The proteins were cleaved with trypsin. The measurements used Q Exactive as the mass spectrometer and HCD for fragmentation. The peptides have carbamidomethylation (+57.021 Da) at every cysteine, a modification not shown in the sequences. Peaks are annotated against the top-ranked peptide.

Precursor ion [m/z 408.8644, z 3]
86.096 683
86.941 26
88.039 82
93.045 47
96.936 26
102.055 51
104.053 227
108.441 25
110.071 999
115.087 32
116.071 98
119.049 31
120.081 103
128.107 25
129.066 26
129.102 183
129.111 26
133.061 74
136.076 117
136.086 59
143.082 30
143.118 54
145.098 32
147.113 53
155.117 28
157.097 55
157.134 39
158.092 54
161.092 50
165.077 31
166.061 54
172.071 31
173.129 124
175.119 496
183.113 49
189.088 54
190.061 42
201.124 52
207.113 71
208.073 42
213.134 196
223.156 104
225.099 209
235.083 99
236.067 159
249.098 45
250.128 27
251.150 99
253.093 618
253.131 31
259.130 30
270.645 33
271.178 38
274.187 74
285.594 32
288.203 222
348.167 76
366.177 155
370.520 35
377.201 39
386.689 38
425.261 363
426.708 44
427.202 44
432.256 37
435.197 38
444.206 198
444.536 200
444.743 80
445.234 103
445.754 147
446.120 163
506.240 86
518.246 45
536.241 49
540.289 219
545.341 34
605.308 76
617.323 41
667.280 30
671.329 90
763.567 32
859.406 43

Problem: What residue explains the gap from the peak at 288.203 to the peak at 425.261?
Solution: Delta = 137.058; match: histidine (H) (residue mass 137.059).

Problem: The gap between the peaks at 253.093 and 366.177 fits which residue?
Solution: A difference of 113.084 is observed; it matches leucine or isoleucine (L/I), residue mass 113.084.

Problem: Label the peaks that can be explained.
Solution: 175.12 is y1+ +R; 288.20 is y2+ +L; 425.26 is y3+ +H; 213.13 is y3++; 540.29 is y4+ +D; 270.65 is y4++; 671.33 is y5+ +M; 386.69 is y6++ +T; 859.41 is y7+ +S; 370.52 is y9+++ +HL; 253.09 is b2+ +DH; 366.18 is b3+ +L; 158.09 is y1-NH3+; 271.18 is y2-NH3+; 235.08 is b2-H2O+; 348.17 is b3-H2O+; 435.20 is b4-H2O+; 536.24 is b5-H2O+; 667.28 is b6-H2O+; 88.04 is a1+; 225.10 is a2+; 161.09 is int ST-CO; 173.13 is int LS-CO; 183.11 is int LS-H2O; 189.09 is int ST; 201.12 is int LS; 223.16 is int HL-CO; 251.15 is int HL; 86.10 is imm. L/I; 104.05 is imm. M; 110.07 is imm. H

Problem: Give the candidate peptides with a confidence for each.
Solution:
  DHLSTMDHLR	99%